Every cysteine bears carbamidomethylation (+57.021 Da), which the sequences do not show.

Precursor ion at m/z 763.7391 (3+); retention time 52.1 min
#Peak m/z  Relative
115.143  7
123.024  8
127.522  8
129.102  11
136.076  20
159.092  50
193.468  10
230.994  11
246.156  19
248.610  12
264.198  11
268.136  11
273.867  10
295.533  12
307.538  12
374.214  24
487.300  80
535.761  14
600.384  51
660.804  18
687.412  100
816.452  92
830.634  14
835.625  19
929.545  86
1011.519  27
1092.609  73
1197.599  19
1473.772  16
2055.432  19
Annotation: 246.156 -> y2; 374.214 -> y3; 487.300 -> y4; 600.384 -> y5; 687.412 -> y6; 816.452 -> y7; 929.545 -> y8; 1092.609 -> y9; 1011.519 -> b8; 1197.599 -> b9; 1473.772 -> b11; 136.076 -> Y immonium; 159.092 -> W immonium
Interpretation: KQQLQQEQWYLESLIQAR
Est. probability: 0.99
Next best: nothing close
PTMs: none; Monoisotopic mass: 2288.1913 Da; Mass error: +1.8 ppm; Bonds covered: 9 of 17; From protein: Coiled-coil domain-containing protein 121 (CCDC121, Q6ZUS5); Position in protein: 227-244

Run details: The sample under study is from Homo sapiens. Cleaved with trypsin. For these spectra the fragmentation method was HCD.